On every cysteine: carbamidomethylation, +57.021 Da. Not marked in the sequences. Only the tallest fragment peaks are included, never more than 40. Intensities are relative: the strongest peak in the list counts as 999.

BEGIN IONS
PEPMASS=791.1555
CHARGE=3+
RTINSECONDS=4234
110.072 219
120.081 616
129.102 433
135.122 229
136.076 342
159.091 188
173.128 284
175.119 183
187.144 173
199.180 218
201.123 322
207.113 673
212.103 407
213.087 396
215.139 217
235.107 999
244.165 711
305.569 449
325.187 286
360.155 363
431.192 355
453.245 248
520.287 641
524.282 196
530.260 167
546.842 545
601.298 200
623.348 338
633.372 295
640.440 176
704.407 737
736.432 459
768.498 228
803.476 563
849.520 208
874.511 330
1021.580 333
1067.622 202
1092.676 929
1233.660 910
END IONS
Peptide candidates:
  LLGR(cit)VTIAQGGVLPNIQAVLLPK (very low, 35%)
Fragment annotation: 129.102 y1-18, 199.180 a2, 244.165 y2, 546.842 y10^2+, 640.440 y6, 768.498 y7, 1067.622 b11, 1092.676 y10

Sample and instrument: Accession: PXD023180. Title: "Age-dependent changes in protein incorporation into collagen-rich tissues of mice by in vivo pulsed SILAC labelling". The specimen is from Mus musculus. Sample details: treatment: pulsed SILAC heavy lysine diet. enzyme=trypsin. Fragmented by HCD.